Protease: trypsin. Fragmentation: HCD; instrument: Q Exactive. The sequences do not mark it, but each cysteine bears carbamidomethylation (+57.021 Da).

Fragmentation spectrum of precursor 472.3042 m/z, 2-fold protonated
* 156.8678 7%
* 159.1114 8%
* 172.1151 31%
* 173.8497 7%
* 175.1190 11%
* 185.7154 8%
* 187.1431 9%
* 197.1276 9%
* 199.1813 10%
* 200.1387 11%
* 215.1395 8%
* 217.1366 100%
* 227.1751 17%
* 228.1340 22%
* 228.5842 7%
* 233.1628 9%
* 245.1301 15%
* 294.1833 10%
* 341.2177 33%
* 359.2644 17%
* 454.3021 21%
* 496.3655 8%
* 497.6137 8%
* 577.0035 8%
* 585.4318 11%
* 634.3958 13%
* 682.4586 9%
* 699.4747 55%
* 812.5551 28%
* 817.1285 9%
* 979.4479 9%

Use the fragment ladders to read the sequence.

The precursor ion (m/z 472.3042, charge 2+) has a neutral mass of 942.594 Da.

y series, read from the C-terminus, beginning at water plus a proton (19.018):
y? 359.2644: +340.2466 = an unassigned stretch
y? 585.4318: +226.1674 = perhaps L/I + L/I
y? 699.4747: +114.0429 = N
y? 812.5551: +113.0804 = L/I
Going from the last y ion to the whole peptide (MH+): 131.05 = M

These steps get as far as MLN{226.1674}{340.2466}, leaving the gaps open. Read L as L or I.

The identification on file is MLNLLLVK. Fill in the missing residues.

The gap of 226.1674 is LL, calculated 226.168.
The gap of 340.2466 is LVK, calculated 340.247.
Peptide mass: 942.594 Da (calculated).

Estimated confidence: confident
Fragment assignments:
- internal-LL-CO, 199.1813
- internal-LN-CO, 200.1387
- a2+, 217.1366
- internal-LL, 227.1751
- internal-LN, 228.1340
- b2+, 245.1301
- internal-LNL, 341.2177
- y3+, 359.2644
- internal-LNLL, 454.3021
- y5+, 585.4318
- y6+, 699.4747
- y7+, 812.5551